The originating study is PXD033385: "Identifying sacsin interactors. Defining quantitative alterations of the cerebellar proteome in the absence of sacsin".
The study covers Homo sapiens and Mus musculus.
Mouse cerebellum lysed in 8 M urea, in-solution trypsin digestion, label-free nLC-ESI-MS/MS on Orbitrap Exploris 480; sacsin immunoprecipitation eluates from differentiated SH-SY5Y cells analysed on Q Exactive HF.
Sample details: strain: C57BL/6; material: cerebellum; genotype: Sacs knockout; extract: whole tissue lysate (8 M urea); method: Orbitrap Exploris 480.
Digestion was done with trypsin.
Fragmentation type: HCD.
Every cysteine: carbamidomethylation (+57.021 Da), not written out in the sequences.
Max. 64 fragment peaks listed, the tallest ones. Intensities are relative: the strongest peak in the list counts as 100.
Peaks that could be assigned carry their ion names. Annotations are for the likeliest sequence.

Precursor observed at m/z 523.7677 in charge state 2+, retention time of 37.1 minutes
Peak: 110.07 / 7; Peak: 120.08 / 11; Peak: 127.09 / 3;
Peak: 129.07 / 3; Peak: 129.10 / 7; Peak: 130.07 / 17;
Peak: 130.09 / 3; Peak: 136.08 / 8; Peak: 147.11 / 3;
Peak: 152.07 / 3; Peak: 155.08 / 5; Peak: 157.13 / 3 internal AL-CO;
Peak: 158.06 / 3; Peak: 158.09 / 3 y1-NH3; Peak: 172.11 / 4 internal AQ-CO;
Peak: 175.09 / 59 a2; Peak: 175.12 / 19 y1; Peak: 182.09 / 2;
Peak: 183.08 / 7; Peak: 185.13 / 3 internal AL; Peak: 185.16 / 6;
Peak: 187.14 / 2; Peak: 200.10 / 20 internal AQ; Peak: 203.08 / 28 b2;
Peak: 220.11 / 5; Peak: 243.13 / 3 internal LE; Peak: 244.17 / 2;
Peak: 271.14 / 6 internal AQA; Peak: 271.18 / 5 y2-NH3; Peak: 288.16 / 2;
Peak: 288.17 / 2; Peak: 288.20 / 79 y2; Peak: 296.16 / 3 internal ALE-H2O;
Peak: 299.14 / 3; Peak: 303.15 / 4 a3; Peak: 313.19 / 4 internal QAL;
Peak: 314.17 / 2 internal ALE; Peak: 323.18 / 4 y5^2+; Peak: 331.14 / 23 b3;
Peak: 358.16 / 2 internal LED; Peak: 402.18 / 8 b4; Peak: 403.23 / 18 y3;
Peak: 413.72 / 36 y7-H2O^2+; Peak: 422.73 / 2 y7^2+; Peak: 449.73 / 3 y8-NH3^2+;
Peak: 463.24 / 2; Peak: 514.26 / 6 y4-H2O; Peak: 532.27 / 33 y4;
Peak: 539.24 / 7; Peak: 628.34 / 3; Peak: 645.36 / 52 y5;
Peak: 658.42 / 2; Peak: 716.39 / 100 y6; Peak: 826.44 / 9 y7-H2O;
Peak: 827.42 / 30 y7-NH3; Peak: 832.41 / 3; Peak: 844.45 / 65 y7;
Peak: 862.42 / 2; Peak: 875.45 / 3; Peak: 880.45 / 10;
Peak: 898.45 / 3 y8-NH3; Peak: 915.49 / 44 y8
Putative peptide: MAQALEDLR
Est. probability: 0.99
Theoretical neutral mass: 1045.5226 Da | Share of listed intensity explained: 84% | Cleavages seen: 8 of 8 | Protein: Lamin-B2 (Lmnb2, P21619) | Protein's organism: Mus musculus